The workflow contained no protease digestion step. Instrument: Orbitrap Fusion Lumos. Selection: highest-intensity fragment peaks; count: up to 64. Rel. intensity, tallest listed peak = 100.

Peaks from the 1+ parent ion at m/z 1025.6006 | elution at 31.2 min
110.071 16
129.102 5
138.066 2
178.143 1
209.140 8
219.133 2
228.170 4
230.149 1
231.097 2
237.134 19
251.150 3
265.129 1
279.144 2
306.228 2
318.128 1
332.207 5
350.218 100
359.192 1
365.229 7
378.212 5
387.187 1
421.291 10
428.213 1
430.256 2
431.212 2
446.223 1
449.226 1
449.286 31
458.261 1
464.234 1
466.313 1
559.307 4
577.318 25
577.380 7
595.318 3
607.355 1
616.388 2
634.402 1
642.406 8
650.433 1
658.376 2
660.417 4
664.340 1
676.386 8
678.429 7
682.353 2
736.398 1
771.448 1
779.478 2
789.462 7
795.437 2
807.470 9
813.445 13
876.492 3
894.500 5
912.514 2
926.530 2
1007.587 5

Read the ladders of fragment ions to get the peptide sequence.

The precursor at m/z 1025.6006, charge 1+, has a neutral mass of 1024.593 Da.

Beginning at water plus a proton (19.018), read the y ions from the C-terminus:
y2 219.133: +200.115 = a gap consistent with L/I + S, or T + V
y4 449.226: +230.093 = a gap consistent with E + T, or M + V
y5 577.318: +128.092 = K
y6 676.386: +99.068 = V
y7 813.445: +137.059 = H
y8 926.530: +113.085 = L/I
Final y -> MH+: 99.07 = V

For the b series, read from the N-terminus and start from a proton (1.007):
b(n) 350.218: +349.211 = an unread stretch
b(n) 449.286: +99.068 = V
b(n) 577.380: +128.094 = K
b(n) 678.429: +101.049 = T
b(n) 807.470: +129.041 = E
b(n) 894.500: +87.030 = S
Gap between the last b ion and the whole peptide (MH+, less water): 113.09 = L/I

Matched to VLHVKTESL, 1024.592 Da calc. The steps do not tell L from I, so the letters chosen there are not shown by the ladders.

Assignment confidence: high, 99%
Fragment matches: 350.218 is b3; 449.286 is b4; 577.318 is y5; 237.134 is int(HV); 110.071 is imm H; 813.445 is y7; 421.291 is a4; 807.470 is b7; 676.386 is y6; 209.140 is int(HV-CO); 365.229 is int(HVK); 678.429 is b6; 789.462 is b7-H2O; 577.380 is b5; 1007.587 is precursor-H2O; 894.500 is b8; 559.307 is y5-H2O; 660.417 is b6-H2O; 228.170 is int(VK); 251.150 is int(LH); 876.492 is b8-H2O; 795.437 is y7-H2O; 431.212 is y4-H2O; 231.097 is int(TE); 926.530 is y8; 658.376 is y6-H2O; 779.478 is a7; 219.133 is y2; 458.261 is int(VKTE); 359.192 is int(KTE); 446.223 is int(KTES); 230.149 is int(KT); 650.433 is a6; 449.226 is y4; 318.128 is int(TES)